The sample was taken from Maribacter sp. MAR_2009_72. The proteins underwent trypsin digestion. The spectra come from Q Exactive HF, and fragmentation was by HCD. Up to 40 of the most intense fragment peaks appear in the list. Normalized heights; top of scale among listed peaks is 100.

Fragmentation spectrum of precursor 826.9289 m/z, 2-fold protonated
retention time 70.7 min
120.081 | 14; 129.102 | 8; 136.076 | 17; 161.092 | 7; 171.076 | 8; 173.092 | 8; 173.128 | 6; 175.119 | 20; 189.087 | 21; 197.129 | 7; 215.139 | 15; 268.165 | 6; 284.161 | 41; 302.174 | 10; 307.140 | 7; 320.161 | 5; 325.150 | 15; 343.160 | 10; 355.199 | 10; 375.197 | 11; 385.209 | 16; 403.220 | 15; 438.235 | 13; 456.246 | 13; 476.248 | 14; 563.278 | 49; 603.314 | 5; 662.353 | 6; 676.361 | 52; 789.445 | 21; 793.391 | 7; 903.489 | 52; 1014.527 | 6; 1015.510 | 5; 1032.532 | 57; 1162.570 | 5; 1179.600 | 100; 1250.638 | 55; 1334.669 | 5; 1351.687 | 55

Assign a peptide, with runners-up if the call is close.
TSITAFENLLSTAER
Confidence: 0.99

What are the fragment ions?
y10 (1179.600), y9 (1032.532), y12 (1351.687), y11 (1250.638), y8 (903.489), y6 (676.361), y5 (563.278), b3-H2O (284.161), y7 (789.445), b2 (189.087), y1 (175.119), b4-H2O (385.209), b4 (403.220), internal-IT (215.139), y4 (476.248), imm F (120.081), b5-H2O (456.246), y3 (375.197), b3 (302.174), internal-TA (173.092), b2-H2O (171.076), a2 (161.092), internal-IT-H2O (197.129), y9-H2O (1014.527), y10-NH3 (1162.570), b6-H2O (603.314), internal-TAF (320.161), y12-NH3 (1334.669), y9-NH3 (1015.510)

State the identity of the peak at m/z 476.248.
The ion y4 accounts for m/z 476.248: the last 4 residues (TAER), charge 1+.

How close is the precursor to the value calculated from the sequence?
Taking 826.9281 as the calculated m/z, the error equals +0.9 ppm.